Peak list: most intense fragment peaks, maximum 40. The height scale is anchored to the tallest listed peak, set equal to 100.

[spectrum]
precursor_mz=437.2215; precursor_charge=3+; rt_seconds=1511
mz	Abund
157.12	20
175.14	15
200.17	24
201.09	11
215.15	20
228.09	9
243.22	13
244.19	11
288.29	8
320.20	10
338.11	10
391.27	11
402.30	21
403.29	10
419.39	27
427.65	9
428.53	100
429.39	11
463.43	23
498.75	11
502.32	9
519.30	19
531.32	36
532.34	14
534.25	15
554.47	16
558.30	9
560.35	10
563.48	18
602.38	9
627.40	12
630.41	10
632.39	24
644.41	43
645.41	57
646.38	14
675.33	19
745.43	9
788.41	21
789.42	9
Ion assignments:
| m/z | ion |
|---|---|
| 157.12 | a2 or y1-H2O |
| 175.14 | y1 |
| 215.15 | y2-NH3 |
| 338.11 | y6²⁺ |
| 463.43 | y8²⁺ |
| 498.75 | y9²⁺ |
| 560.35 | y5 |
| 563.48 | y10²⁺ |
| 675.33 | y6 |
| 788.41 | y7 |
| 789.42 | y7 isotope |
Matches:
* AIEAHLDQAEGR (prob. 0.99)
Modified residues: none; Molecular formula: C54H88N18O20; Mass error: +0.3 ppm; Intensity explained: 23%; Cleavages seen: 7 of 11; Measured neutral mass: 1308.643 Da

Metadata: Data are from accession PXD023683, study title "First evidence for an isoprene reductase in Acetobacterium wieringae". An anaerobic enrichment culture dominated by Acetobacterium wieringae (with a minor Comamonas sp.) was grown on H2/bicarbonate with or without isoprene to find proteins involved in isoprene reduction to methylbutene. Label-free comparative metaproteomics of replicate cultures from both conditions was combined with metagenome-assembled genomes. Recorded for this sample: organism: enrichment culture (Acetobacterium wieringae and Comamonas sp.); material: cells; medium: H2/bicarbonate minimal medium; treatment: no isoprene; time: 10 days. Digestion of the proteins employed trypsin. Setup: Orbitrap Fusion Lumos, HCD. Fragment m/z values are accurate only to about 0.5.